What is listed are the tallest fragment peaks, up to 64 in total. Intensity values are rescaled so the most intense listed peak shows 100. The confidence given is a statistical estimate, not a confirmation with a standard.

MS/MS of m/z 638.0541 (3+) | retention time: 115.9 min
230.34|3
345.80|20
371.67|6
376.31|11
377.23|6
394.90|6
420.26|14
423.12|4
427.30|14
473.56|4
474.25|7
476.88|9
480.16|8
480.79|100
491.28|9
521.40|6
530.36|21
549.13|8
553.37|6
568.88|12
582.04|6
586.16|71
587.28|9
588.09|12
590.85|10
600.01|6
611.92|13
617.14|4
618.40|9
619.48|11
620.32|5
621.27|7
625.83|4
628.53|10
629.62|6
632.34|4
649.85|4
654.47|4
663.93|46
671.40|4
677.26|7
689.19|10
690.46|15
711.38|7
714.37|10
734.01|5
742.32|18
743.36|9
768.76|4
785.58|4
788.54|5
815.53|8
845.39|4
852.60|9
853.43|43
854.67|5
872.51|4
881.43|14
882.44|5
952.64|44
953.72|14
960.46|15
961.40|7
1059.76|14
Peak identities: 586.16 y3, 663.93 b10^2+, 853.43 b5, 530.36 y8^2+, 345.80 b4^2+, 690.46 b4, 427.30 b5^2+, 1059.76 y8, 611.92 y9^2+, 619.48 b9-H2O^2+, 376.31 y1, 590.85 b8-H2O^2+, 714.37 y5, 628.53 b9^2+, 587.28 y3 isotope, 549.13 b7^2+, 815.53 y6, 553.37 b3, 600.01 b8^2+, 785.58 y12^2+
Call: [TMT6plex]-LPLHYPFTGAPLK[TMT6plex]
P(correct): 99%
Formula: C88[13C]8H148N18[15N]2O20
Theoretical neutral mass: 1911.1388 Da
Mass error: +0.9 ppm
Matched intensity: 44%
Cleavages seen: 9 of 12
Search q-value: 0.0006
Taxon: Paratrimastix pyriformis
Precursor neutral mass: 1911.140 Da
Order not shown by the fragments: P2-L3, P6-F7, P11-L12

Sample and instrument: Species: Paratrimastix pyriformis. Sample details: material: cells; tmt channels: differential centrifugation subcellular fractions (LOPIT). Proteins were cut into peptides with trypsin. For these measurements the instrument was Orbitrap Fusion and fragmentation was done by CID. MS2 resolution: low (0.5 m/z tolerance).